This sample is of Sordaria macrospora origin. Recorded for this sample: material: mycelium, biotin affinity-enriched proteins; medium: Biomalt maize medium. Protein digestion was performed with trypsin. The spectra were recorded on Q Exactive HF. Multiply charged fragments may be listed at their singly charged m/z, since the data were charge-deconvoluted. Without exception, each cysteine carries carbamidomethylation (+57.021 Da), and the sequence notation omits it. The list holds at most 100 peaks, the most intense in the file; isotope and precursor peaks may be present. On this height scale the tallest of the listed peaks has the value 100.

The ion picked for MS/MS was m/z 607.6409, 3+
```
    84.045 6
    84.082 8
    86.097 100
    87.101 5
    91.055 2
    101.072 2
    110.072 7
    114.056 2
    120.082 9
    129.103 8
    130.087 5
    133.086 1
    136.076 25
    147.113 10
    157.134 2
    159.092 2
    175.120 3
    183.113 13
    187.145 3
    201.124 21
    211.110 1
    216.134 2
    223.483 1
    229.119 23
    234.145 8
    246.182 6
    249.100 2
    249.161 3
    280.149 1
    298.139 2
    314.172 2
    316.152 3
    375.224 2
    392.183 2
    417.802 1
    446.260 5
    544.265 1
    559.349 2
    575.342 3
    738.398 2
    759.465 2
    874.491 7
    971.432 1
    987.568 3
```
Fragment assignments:
147.113 y1 +K
234.145 y2 +S
575.342 y5 +LDL
114.056 b1 +[Acetyl]-A
129.103 y1-H2O
130.087 y1-NH3
216.134 y2-H2O
183.113 LS-H2O internal
201.124 LS internal
229.119 LD internal
298.139 DLS-H2O internal
316.152 DLS internal
392.183 YLD internal
84.045 imm. E-H2O
84.082 imm. K-NH3
86.097 imm. L/I
110.072 imm. H
120.082 imm. F
136.076 imm. Y
87.101 imm. L/I isotope
Top hit: [Acetyl]-ATIEHFDNIYLDLSK
Certainty: high
Calculated mass: 1819.8992 Da; Error: +0.9 ppm; Matched intensity: 82%; Bonds covered: 4 of 14; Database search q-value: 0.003; Protein match: FACT complex subunit POB3 (SMACR_02295, A0A8S8ZKF7); Protein positions: 2-16